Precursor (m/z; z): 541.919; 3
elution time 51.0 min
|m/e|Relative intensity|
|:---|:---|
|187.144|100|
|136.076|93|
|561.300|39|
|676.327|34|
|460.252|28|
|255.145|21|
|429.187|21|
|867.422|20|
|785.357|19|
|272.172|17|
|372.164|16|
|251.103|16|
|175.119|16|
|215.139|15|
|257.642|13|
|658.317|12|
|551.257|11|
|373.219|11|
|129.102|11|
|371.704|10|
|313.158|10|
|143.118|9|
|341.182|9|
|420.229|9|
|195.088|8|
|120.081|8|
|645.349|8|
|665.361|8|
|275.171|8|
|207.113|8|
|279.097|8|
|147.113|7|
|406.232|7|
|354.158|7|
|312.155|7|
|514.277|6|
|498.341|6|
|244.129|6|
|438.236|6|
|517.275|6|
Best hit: AYHGIQDYDTSTPR (confidence 99%)
Chemical formula: C70H102N20O25
From protein: Probable phytanoyl-CoA dioxygenase (ZK550.6, O62515)
Location: 199-212
Stretches of unproven order: A1-H3, I5-D7
Explained peaks: 175.12 y1 | 272.17 y2 | 373.22 y3 | 460.25 y4 | 561.30 y5 | 676.33 y6 | 372.16 b3 | 429.19 b4 | 785.36 b7 | 255.15 y2-NH3 | 658.32 y6-H2O | 354.16 b3-H2O | 207.11 a2 | 195.09 HG internal | 251.10 DY-CO internal | 279.10 DY internal | 136.08 immonium Y

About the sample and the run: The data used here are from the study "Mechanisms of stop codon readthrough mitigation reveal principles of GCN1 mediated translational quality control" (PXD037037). The study's record names Caenorhabditis elegans and Homo sapiens. Protein cleavage by trypsin. Spectra from Q Exactive HF, fragmentation method HCD.